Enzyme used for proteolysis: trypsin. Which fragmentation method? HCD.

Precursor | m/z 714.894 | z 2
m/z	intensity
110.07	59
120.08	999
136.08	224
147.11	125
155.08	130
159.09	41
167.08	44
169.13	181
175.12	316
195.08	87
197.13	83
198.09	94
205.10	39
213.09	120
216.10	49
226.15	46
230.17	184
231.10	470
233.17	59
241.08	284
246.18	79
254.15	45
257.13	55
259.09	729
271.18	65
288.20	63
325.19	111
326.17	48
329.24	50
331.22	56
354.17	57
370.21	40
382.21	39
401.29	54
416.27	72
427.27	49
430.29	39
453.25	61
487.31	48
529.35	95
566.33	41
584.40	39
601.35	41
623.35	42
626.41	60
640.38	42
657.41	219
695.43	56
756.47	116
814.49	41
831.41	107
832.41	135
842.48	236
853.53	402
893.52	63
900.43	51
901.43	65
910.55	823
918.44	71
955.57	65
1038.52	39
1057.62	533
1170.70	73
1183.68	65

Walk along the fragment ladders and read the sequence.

Charge 2+ and m/z 714.894 put the neutral mass of the precursor at 1427.773 Da.

From the C-terminus, the y series, with water plus one proton (19.018) as its origin:
y1 175.12: +156.10 = R
y2 288.20: +113.08 = L/I
y3 401.29: +113.09 = L/I
y4 529.35: +128.06 = Q
y5 657.41: +128.06 = Q
y6 756.47: +99.06 = V
y7 853.53: +97.06 = P
y8 910.55: +57.02 = G
y9 1057.62: +147.07 = F
y10 1170.70: +113.08 = L/I
What is left from the last y ion to MH+: 258.08 = a gap consistent with E + E

That gives <gap 258.08>LFGPVQQLLR; these steps do not settle the rest. L is written for L/I.

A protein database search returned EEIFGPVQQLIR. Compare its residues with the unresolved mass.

- EE: calculated 258.085, observed 258.08
The peptide's calculated mass is 1427.777 Da.

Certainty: 99%
Fragment assignments: {"120.08": "imm. F", "155.08": "GP internal", "169.13": "PV-CO internal", "175.12": "y1", "197.13": "PV internal", "205.10": "FG internal", "231.10": "a2", "241.08": "b2-H2O", "254.15": "GPV internal", "257.13": "QQ internal", "259.09": "b2", "271.18": "y2-NH3", "288.20": "y2", "325.19": "PVQ internal", "354.17": "b3-H2O", "370.21": "QQL internal", "382.21": "GPVQ internal", "401.29": "y3", "427.27": "y7²⁺", "453.25": "PVQQ internal", "529.35": "y4", "566.33": "PVQQL internal", "640.38": "y5-NH3", "657.41": "y5", "756.47": "y6", "853.53": "y7", "893.52": "y8-NH3", "910.55": "y8", "1057.62": "y9", "1170.70": "y10"}